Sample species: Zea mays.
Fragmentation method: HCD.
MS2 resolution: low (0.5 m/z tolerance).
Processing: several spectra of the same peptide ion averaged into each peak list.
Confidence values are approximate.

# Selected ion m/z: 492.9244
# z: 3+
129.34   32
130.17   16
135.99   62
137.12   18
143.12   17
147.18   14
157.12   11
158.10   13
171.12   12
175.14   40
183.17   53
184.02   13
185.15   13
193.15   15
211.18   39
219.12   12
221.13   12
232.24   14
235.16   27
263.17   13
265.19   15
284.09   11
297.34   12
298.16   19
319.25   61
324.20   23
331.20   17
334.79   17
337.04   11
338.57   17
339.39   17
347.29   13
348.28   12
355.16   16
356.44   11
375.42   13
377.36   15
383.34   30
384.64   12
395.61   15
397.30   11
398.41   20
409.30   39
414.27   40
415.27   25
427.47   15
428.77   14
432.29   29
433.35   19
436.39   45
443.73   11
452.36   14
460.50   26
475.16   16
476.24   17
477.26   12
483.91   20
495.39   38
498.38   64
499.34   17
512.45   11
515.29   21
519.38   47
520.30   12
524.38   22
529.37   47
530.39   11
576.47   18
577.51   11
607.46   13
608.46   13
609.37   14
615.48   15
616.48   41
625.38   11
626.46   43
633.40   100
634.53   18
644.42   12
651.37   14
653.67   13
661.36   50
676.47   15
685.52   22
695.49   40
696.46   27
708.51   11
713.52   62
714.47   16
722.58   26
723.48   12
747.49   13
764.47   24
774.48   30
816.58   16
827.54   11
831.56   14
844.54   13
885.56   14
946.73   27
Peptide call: RLIDQSMNSIGSR, probability 99%
Modifications: none | Elemental formula: C59H105N21O21S | Calculated monoisotopic mass: 1475.7515 Da | Residues whose order the peaks leave open: R1-L2, G11-S12
Labelled peaks:
m/z 633.40: y6
m/z 498.38: b4
m/z 713.52: b6
m/z 135.99: b2²⁺
m/z 319.25: y3
m/z 519.38: y5
m/z 626.46: b5
m/z 175.14: y1
m/z 383.34: b3
m/z 432.29: y4
m/z 764.47: y7
m/z 634.53: y6 M+1
m/z 499.34: b4 M+1
m/z 714.47: b6 M+1
m/z 609.37: b5-NH3
m/z 844.54: b7
m/z 520.30: y5 M+1